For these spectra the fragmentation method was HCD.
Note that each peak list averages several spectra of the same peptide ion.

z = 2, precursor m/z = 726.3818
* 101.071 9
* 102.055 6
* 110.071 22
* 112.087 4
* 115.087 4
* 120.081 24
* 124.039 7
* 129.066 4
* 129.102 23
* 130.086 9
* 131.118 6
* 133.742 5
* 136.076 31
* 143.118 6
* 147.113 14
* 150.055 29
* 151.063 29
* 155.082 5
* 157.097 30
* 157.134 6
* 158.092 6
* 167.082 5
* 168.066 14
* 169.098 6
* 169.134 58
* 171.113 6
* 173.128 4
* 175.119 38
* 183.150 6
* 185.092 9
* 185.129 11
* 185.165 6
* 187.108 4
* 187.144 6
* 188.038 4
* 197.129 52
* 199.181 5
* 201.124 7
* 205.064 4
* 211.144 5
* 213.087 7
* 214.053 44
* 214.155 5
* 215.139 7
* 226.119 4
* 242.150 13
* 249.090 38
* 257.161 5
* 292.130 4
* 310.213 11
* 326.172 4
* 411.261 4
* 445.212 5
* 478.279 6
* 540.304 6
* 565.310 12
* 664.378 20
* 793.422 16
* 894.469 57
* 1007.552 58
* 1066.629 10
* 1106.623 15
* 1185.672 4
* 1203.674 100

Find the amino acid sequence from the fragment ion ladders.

For the precursor at m/z 726.3818 in charge state 2+, the neutral mass is 1450.749 Da.

Beginning at water plus a proton (19.018), read the y ions from the C-terminus:
y1 175.119: +156.101 = R
y? 478.279: +303.160 = a gap that fits F + R (order open)
y? 565.310: +87.031 = S
y? 664.378: +99.068 = V
y? 793.422: +129.044 = E
y? 894.469: +101.047 = T
y? 1007.552: +113.083 = L/I
y? 1106.623: +99.071 = V
y? 1203.674: +97.051 = P
From the last y ion to the intact peptide (MH+): 248.08 = a gap that fits M(+15.99) + T (order open)

Start at 1.007 (a proton) and follow the b series from the N-terminus:
b2 249.090: +248.083 = a gap that fits M(+15.99) + T (order open)
b4 445.212: +196.122 = a gap that fits P + V (order open)

These singly charged ions give only part of the sequence: [248.083 Da]PVLTEVS[303.160 Da]R. L is written for L/I.

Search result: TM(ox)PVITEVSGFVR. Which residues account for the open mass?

248.083 = TM(ox) (calculated 248.083)
303.160 = GFV (calculated 303.158)
Peptide mass: 1450.749 Da (calculated).

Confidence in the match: secure
Ion assignments:
m/z 175.119: y1
m/z 478.279: y4
m/z 565.310: y5
m/z 664.378: y6
m/z 793.422: y7
m/z 894.469: y8
m/z 1007.552: y9
m/z 1106.623: y10
m/z 1203.674: y11
m/z 249.090: b2
m/z 445.212: b4
m/z 158.092: y1-17
m/z 257.161: y2-17
m/z 1185.672: y11-18
m/z 185.092: b2-64
m/z 169.098: int(VS-18)
m/z 169.134: int(PV-28)
m/z 187.108: int(VS)
m/z 187.144: int(IT-28)
m/z 197.129: int(PV)
m/z 215.139: int(IT)
m/z 292.130: int(SGF)
m/z 310.213: int(PVI)
m/z 411.261: int(PVIT)
m/z 540.304: int(PVITE)
m/z 102.055: Imm-E
m/z 112.087: Imm-R-17
m/z 120.081: Imm-F